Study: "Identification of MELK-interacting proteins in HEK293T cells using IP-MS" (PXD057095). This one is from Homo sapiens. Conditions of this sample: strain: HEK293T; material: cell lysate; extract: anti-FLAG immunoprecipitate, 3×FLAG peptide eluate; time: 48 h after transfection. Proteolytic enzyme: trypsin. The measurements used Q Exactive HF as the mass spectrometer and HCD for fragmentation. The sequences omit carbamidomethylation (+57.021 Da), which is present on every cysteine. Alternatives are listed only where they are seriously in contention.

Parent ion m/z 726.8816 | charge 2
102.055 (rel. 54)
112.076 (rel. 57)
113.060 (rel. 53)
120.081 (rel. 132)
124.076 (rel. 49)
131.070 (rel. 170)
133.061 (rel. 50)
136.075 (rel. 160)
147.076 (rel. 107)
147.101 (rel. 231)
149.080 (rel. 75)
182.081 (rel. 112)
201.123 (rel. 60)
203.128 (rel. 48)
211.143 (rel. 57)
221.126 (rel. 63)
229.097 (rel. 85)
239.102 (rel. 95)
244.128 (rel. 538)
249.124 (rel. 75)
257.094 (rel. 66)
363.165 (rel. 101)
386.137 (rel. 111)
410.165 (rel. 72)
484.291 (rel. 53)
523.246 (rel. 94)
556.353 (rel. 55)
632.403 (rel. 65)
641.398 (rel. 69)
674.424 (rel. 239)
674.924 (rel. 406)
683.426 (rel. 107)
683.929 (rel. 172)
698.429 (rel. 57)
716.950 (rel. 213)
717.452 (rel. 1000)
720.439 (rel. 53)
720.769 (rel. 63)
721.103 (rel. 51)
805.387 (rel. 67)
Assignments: 136.075 Y immonium, 120.081 F immonium, 182.081 y1, 363.165 b3, 239.102 y2, 523.246 y6, 249.124 b2, 410.165 y5, 221.126 a2
Best candidate: TFNLPLLMLGGGGY - fairly high
Elemental formula: C68H105N15O18S; Monoisotopic mass: 1451.7483 Da; Precursor mass error: +0.3 ppm; Matched intensity: 17%; Bond coverage: 6 of 13; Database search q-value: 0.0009; Protein's organism: Homo sapiens; Observed mass: 1451.749 Da; Termini: one end was not made by the enzyme; Stretches of unproven order: T1-F2, L4-M8